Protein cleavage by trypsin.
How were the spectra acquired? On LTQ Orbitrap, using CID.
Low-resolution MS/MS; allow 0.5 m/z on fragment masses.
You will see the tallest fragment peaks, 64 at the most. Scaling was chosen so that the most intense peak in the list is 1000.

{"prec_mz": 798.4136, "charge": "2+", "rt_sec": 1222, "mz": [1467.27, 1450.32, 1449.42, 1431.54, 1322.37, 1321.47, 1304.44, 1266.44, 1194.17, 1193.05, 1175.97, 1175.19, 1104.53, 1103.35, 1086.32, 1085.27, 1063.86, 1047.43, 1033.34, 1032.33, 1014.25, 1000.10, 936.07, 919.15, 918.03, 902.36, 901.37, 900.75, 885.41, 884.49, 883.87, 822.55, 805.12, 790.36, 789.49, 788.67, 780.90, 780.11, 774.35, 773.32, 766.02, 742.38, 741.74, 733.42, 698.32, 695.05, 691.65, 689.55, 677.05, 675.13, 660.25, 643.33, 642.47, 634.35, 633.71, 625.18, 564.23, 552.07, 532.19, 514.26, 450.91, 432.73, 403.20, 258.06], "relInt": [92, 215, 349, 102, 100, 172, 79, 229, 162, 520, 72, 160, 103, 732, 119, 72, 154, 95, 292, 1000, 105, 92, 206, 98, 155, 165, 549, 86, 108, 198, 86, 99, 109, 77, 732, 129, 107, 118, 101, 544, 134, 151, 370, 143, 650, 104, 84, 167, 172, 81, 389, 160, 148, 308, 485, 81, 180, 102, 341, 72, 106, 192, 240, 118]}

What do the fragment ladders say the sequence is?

With m/z 798.4136 and charge 2+, the precursor has a neutral mass of 1594.813 Da.

y series (read from the C-terminus; start 19.018, water plus a proton):
y? 403.20: +384.18 = a gap that this step does not resolve
y? 532.19: +128.99 = E
y? 660.25: +128.06 = K/Q
y? 773.32: +113.07 = L/I
y? 901.37: +128.05 = K/Q
y? 1032.33: +130.96 = M
y? 1103.35: +71.02 = A
y? 1266.44: +163.09 = Y
How far from the last y ion to MH+? 329.38 = a gap that this step does not resolve

b series (read from the N-terminus; start 1.007, a proton):
b? 564.23: +563.22 = a gap that this step does not resolve
b? 695.05: +130.82 = M
b? 1321.47: +626.42 = a gap that this step does not resolve
b? 1449.42: +127.95 = K/Q
The last b ion falls 128.39 short of MH+ minus water, which corresponds to K/Q

Given the precursor mass, the b ion at 1321.47 and the y ion at 403.20 break bonds that are 127.84 apart: K/Q

These singly charged ions give only part of the sequence: (329.38 Da)YAM(K/Q)L(K/Q)E(K/Q)(K/Q)(K/Q). L is written for L/I.

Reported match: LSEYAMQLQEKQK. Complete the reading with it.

Gap 329.38 -> LSE (329.159)
Total: 1594.802 Da calculated, 1594.813 Da from the precursor.

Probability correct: 0.99
Assignments:
* 258.06 = y2-NH3
* 403.20 = y3
* 514.26 = y4-H2O
* 532.19 = y4
* 552.07 = y9 2+
* 564.23 = b5
* 633.71 = y10 2+
* 660.25 = y5
* 677.05 = b6-H2O
* 695.05 = b6
* 698.32 = y11 2+
* 741.74 = y12 2+
* 773.32 = y6
* 774.35 = y6 isotope
* 789.49 = prec-H2O 2+
* 805.12 = b7-H2O
* 901.37 = y7
* 902.36 = y7 isotope
* 1032.33 = y8
* 1033.34 = y8 isotope
* 1047.43 = b9-NH3
* 1085.27 = y9-H2O
* 1086.32 = y9-NH3
* 1103.35 = y9
* 1104.53 = y9 isotope
* 1266.44 = y10
* 1304.44 = b11-NH3
* 1321.47 = b11
* 1322.37 = b11 isotope
* 1431.54 = b12-H2O
* 1449.42 = b12
* 1450.32 = b12 isotope